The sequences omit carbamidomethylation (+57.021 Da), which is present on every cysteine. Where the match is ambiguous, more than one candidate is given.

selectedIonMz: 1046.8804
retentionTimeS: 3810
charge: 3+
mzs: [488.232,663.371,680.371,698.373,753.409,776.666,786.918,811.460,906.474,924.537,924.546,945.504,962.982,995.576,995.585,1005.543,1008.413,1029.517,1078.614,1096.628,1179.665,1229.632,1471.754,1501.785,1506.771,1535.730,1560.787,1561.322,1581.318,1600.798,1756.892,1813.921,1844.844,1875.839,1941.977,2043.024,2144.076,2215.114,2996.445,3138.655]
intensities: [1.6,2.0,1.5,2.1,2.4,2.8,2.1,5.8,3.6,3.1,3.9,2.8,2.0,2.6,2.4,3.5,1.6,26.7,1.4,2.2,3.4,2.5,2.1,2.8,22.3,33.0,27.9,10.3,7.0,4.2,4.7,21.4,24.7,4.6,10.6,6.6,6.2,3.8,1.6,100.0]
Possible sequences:
1. TEKEPILIATTQGGVEIESIPHDQLYTR: near certain
Modifications: none
Elemental formula: C138H224N36O47
Theoretical neutral mass: 3137.6245 Da
Error: -1.6 ppm
Cleavages seen: 14 of 27
Organism: Cuniculiplasma divulgatum
Residues whose order the peaks leave open: T1-E4, P5-I6, G14-V15, I17-E18, S19-I20, P21-D23, Q24-R28
Annotation: precursor (3138.655), y8 (1029.517), y16 (1813.921), y17 (1941.977), y18 (2043.024), y19 (2144.076), b7 (811.460), y15 (1756.892), y13 (1600.798), y20 (2215.114), b11-H2O (1179.665), b8 (924.537), b9 (995.576), y10 (1229.632), b10 (1096.628), b6 (698.373), y12 (1471.754), b12++ (663.371), y17-NH3++ (962.982), b4 (488.232), y5 (680.371), b10-H2O (1078.614)

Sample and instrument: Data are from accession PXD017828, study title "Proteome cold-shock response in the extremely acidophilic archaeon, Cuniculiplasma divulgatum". The sample under study is from Cuniculiplasma divulgatum. Recorded for this sample: strain: S5 (JCM 30642T); material: cells; medium: modified DSMZ medium 88. Digestion was done with trypsin.